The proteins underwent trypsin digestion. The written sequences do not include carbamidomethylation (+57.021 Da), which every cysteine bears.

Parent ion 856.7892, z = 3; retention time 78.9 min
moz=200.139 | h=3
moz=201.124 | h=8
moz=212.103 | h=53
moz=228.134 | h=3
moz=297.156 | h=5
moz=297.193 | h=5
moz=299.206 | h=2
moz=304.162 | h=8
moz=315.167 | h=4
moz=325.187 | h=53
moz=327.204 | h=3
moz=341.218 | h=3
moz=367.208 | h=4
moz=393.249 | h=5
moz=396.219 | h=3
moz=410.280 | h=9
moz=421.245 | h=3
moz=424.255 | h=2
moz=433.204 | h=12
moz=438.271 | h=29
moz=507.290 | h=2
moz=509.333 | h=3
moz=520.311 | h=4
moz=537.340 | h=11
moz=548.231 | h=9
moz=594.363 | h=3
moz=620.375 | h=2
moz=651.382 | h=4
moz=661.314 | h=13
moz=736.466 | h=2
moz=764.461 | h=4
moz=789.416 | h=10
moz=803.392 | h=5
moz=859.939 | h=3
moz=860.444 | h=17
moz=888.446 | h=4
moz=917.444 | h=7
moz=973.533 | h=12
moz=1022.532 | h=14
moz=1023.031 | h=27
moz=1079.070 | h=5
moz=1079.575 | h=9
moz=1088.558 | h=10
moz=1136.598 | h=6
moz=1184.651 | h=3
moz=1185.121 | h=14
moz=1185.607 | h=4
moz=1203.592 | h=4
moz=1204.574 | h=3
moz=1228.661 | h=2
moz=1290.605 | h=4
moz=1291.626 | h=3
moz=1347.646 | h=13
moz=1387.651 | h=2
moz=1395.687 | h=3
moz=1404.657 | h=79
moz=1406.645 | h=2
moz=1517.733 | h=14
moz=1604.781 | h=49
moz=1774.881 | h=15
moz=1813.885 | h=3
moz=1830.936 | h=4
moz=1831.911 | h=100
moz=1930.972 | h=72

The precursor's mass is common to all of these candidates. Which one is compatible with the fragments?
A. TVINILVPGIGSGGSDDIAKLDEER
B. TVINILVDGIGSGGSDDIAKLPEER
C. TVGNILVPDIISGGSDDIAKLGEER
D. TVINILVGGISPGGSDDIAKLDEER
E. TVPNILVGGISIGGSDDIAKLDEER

E: TVPNILVGGISIGGSDDIAKLDEER. Matched b and y ions stand at 13 for A, 4 for B, 4 for C, 13 for D and 20 for E.

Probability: 90%
Could also be: TVNPILVGGISIGGSDDIAKLDEER 10%
Ion assignments for the leading candidate: y18 (1831.911) | y13 (1404.657) | y19 (1930.972) | int(PN) (212.103) | int(PNI) (325.187) | y15 (1604.781) | int(PNIL) (438.271) | y20 2+ isotope (1023.031) | y7 (860.444) | y17 (1774.881) | y14 (1517.733) | y20 2+ (1022.532) | y5 (661.314) | y12 (1347.646) | y8 (973.533) | y3 (433.204) | int(PNILV) (537.340) | y9 (1088.558) | y6 (789.416) | y21 2+ isotope (1079.575) | y4 (548.231) | y2 (304.162) | b2 (201.124) | y21 2+ (1079.070) | int(GGIS) (315.167) | y11 (1290.605) | y10 (1203.592) | int(AK) (200.139) | int(NIL) (341.218) | int(NI) (228.134) | int(LVGG) (327.204) | int(PNILVG) (594.363) | y18-H2O (1813.885) | b5-H2O (507.290) | int(VPNI) (424.255) | b6-H2O (620.375) | y13-NH3 (1387.651)